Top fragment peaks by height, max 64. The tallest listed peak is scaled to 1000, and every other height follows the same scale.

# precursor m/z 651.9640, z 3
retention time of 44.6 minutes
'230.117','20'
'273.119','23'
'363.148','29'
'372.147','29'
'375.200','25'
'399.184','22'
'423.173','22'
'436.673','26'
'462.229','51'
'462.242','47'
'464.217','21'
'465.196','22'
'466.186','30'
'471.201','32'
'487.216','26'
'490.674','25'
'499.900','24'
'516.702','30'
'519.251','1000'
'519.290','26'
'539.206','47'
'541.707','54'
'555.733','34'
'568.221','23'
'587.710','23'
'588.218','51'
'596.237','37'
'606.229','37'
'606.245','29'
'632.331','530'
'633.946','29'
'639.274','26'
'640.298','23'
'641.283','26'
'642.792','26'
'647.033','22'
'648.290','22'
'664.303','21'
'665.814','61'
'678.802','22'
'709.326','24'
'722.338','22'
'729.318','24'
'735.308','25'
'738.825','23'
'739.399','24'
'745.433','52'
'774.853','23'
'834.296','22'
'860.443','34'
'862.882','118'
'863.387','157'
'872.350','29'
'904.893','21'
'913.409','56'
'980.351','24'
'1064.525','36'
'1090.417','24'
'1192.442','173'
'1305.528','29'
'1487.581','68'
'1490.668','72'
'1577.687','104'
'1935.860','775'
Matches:
* QTFSC[+57.0215]HEGFVLT[+27.9949]GSAER (confidence 90%)
Mods: carbamidomethylation on C5 and formylation on T12
Intensity explained: 43%
Bonds covered: 11 of 16
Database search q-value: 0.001
Neutral mass: 1952.870 Da
Residues the ladder does not order: H6-E7, G8-F9, V10-L11, A15-R17
Annotation:
- b2, 230.117
- b6-H2O(2+), 372.147
- y3, 375.200
- b7-H2O(2+), 436.673
- y4, 462.229
- b4, 464.217
- y5, 519.251
- b9-NH3(2+), 539.206
- b5-H2O, 606.229
- y6, 648.290
- y12(2+), 665.814
- b12-H2O(2+), 709.326
- y8, 860.443
- y15(2+), 862.882
- y15(2+)+i, 863.387
- b7-H2O, 872.350
- y16-NH3(2+), 904.893
- y16(2+), 913.409
- y10, 1064.525
- y13, 1490.668
- y14, 1577.687

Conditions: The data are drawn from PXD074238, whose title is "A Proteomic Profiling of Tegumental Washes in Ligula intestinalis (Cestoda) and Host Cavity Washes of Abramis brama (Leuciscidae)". Sample conditions: extract: PBS wash with protease inhibitors. Enzymatic digestion was performed using trypsin. Instrument = timsTOF Pro.